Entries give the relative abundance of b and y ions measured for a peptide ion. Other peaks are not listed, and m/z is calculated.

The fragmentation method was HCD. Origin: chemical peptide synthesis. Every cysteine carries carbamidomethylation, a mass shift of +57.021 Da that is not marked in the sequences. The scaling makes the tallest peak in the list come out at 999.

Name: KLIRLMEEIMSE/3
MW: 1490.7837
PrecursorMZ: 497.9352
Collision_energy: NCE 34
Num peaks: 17
148.060 959 y1+
235.092 999 y2+
242.186 26 b2+
355.270 13 b3+
366.133 25 y3+
378.252 32 b6++
442.773 78 b7++
507.294 852 b8++
511.371 23 b4+
563.836 515 b9++
624.456 16 b5+
629.357 55 b10++
672.873 56 b11++
755.496 37 b6+
884.539 63 b7+
1013.581 412 b8+
1126.665 177 b9+

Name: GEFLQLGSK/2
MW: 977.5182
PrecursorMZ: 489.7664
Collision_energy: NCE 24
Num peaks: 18
147.113 31 y1+
187.071 523 b2+
234.145 55 y2+
266.658 3 y5++
291.166 192 y3+
323.200 22 y6++
334.140 288 b3+
396.734 602 y7++
404.250 240 y4+
447.224 47 b4+
461.256 9 y8++
532.309 526 y5+
575.282 17 b5+
645.393 616 y6+
688.366 19 b6+
745.388 7 b7+
792.461 999 y7+
832.420 6 b8+

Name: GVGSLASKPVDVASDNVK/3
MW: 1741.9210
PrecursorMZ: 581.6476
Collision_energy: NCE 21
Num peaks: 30
147.113 29 y1+
157.097 210 b2+
214.119 57 b3+
301.151 99 b4+
317.164 18 y6++
366.698 37 y7++
414.235 93 b5+
424.211 12 y8++
448.764 15 b10++
475.251 16 y4+
485.272 40 b6+
506.277 78 b11++
522.272 50 y10++
555.811 48 b12++
562.283 147 y5+
572.304 107 b7+
586.320 54 y11++
591.330 27 b13++
629.836 229 y12++
633.320 184 y6+
665.354 695 y13++
700.399 33 b8+
721.896 304 y14++
732.389 45 y7+
765.412 115 y15++
793.923 999 y16++
847.416 43 y8+
896.520 18 b10+
1011.547 51 b11+
1043.537 42 y10+

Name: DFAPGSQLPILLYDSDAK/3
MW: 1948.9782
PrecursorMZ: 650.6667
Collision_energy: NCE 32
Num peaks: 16
147.113 392 y1+
218.150 283 y2+
263.103 894 b2+
333.177 60 y3+
334.140 206 b3+
420.209 253 y4+
535.236 314 y5+
567.806 172 y10++
698.299 999 y6+
808.930 73 y15++
811.383 614 y7+
816.389 155 b8+
924.467 539 y8+
1037.551 75 y9+
1134.604 549 y10+
1247.688 68 y11+

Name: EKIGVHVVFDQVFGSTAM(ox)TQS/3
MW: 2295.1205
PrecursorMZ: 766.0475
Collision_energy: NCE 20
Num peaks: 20
106.050 24 y1+
234.108 247 y2+
335.156 232 y3+
382.227 52 b7++
431.761 68 b8++
562.809 99 b10++
626.838 331 b11++
676.372 838 b12++
749.906 457 b13++
778.417 116 b14++
798.330 142 y8+
821.933 103 b15++
872.457 204 b16++
907.975 521 b17++
945.398 210 y9+
963.457 853 y18++
981.493 999 b18++
1032.017 381 b19++
1096.046 83 b20++
1252.668 80 b11+